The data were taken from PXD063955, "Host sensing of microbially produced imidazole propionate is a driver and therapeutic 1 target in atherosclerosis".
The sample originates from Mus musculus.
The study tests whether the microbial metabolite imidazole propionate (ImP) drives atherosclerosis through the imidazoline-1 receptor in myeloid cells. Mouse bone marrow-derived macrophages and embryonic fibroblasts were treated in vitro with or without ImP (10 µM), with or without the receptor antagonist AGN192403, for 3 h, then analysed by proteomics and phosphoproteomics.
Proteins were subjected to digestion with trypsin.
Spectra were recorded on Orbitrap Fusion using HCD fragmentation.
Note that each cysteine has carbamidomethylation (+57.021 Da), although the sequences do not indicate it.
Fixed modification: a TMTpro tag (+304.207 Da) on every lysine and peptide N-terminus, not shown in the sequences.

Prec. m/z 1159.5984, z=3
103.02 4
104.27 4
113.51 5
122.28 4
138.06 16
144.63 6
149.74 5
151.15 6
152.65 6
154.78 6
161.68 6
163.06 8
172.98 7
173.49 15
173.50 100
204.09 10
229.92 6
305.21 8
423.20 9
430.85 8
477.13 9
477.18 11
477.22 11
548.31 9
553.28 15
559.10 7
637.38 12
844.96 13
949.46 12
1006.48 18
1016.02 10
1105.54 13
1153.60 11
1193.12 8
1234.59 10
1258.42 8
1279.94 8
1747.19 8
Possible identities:
1) NETGGGEGVEVLVNEPYEKDDGEK (0.90)
PTMs: only the fixed ones
Chemical formula: C131[13C]21H241N31[15N]6O54
Bond coverage: 8 of 23
Stretches of unproven order: N1-E2, T3-E7, V11-L12, V13-E15, P16-D21, G22-K24
Fragment annotation:
637.38,y3 +GEK
844.96,y9++
1016.02,y12++ +VNE
548.31,b2 +NE
949.46,b7
1006.48,b8 +G
1105.54,b9 +V
1234.59,b10 +E
1153.60,precursor-H2O+++
305.21,intact tag